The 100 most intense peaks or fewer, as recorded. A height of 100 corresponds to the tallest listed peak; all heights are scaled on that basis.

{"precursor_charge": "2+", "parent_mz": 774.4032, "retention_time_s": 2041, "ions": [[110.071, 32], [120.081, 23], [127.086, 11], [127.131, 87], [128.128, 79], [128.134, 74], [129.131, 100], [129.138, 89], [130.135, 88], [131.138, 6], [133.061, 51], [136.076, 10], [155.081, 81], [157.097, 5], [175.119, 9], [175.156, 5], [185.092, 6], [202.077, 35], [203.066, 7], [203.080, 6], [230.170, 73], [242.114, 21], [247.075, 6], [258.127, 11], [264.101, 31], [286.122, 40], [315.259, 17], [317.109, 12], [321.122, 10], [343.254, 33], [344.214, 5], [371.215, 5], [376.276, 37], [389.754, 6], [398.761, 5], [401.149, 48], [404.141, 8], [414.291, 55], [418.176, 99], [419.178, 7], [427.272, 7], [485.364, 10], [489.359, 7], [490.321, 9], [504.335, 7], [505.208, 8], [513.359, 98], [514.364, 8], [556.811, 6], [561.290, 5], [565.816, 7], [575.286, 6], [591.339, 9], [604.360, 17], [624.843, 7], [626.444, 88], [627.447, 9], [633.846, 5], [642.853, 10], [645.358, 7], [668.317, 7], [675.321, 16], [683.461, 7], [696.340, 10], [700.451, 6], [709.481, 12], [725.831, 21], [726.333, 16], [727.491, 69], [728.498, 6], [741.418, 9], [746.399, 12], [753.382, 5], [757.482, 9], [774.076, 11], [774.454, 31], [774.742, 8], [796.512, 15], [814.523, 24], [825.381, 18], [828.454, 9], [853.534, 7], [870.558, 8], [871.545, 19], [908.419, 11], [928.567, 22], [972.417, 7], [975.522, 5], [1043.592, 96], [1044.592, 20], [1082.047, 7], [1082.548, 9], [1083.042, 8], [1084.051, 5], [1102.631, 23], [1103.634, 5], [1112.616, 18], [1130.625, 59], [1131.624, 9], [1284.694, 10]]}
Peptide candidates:
1) [TMT6plex]-IAVLTSGGDSPGMN (99%)
PTMs: a TMT 6/10/11-plex tag on the N-terminus | Formula: C62[13C]4H111N16[15N]O23S | Calculated monoisotopic mass: 1546.7864 Da | Precursor mass error: +3.5 ppm | Bond coverage: 13 of 13 | Observed mass: 1546.792 Da | Termini: one end was not made by the enzyme | Order taken from the database: none
What each peak is:
127.09  int PG-CO
127.13  tag reporter
128.13  tag reporter
128.13  tag reporter
129.13  tag reporter
129.14  tag reporter
130.14  tag reporter
131.14  tag reporter
133.06  y1
155.08  int PG
157.10  int SP-CO
185.09  int SP
203.07  int DS
230.17  intact tag
242.11  int SPG
247.08  y2-NH3
264.10  y2
286.12  int PGM
315.26  a1
317.11  int SGGD
321.12  y3
343.25  b1
401.15  y4-NH3
414.29  b2
418.18  y4
419.18  y4 isotope
485.36  a3
505.21  y5
513.36  b3
514.36  b3 isotope
626.44  b4
627.45  b4 isotope
709.48  b5-H2O
727.49  b5
728.50  b5 isotope
796.51  b6-H2O
814.52  b6
853.53  b7-H2O
871.55  b7
928.57  b8
1043.59  b9
1044.59  b9 isotope
1102.63  a10
1103.63  a10 isotope
1112.62  b10-H2O
1130.63  b10
1131.62  b10 isotope
1284.69  b12

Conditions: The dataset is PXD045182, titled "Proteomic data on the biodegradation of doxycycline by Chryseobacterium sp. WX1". The specimen is from Chryseobacterium sp. P567. Experimental condition: strain: WX1; material: cells; time: 24 h; medium: doxycycline degradation medium. Proteins were subjected to digestion with trypsin. The instrument was Orbitrap Exploris 480, and the fragmentation method was HCD.